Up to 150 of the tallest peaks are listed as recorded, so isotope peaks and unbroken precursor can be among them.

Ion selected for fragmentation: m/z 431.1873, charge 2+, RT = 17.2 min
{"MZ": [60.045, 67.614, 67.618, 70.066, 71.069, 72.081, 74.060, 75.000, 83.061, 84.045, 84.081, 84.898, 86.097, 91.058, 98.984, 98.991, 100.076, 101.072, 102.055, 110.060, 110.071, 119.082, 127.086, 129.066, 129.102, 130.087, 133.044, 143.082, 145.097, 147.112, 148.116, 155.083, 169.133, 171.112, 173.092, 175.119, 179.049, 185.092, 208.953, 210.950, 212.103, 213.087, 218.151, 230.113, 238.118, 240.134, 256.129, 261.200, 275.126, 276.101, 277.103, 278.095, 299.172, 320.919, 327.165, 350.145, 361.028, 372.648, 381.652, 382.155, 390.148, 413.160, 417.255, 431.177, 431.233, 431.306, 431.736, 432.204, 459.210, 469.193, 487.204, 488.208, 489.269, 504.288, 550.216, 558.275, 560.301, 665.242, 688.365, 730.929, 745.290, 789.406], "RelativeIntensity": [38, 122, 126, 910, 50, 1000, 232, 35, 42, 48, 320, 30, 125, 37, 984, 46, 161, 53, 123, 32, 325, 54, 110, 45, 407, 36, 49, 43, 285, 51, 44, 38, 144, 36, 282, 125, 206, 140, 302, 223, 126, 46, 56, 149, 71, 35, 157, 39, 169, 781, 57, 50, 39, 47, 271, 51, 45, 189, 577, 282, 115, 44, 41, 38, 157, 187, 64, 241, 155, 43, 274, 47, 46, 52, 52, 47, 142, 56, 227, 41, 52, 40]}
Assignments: 179.049 is y(1)+, 276.101 is y(2)+, 413.160 is y(3)+, 550.216 is y(4)+, 665.242 is y(5)+, 381.652 is y(6)++, 372.648 is y(6)-H2O++, 169.133 is a(2)+, 350.145 is int(PDH), 487.204 is int(PDHH), 70.066 is immonium P, 72.081 is immonium V, 110.071 is immonium H, 133.044 is immonium C(cam), 71.069 is immonium P M+1, 277.103 is y(2)+ M+1, 382.155 is y(6)++ M+1, 488.208 is int(PDHH) M+1
Possible identities:
- VPDHHPC(+57.02) (0.99)
PTMs: carbamidomethylation on C7
Calculated monoisotopic mass: 860.3599 Da
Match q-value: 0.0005
Taxon: Homo sapiens
Neutral mass: 860.360 Da

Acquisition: Sampled organism(s): Homo sapiens. Experimental condition: strain: M9-ENL1; material: cell lysate; extract: neutravidin pull-down with biotinylated micheliolide probe. Cleaved with trypsin. Spectra were acquired by HCD fragmentation; the instrument was Q Exactive Plus.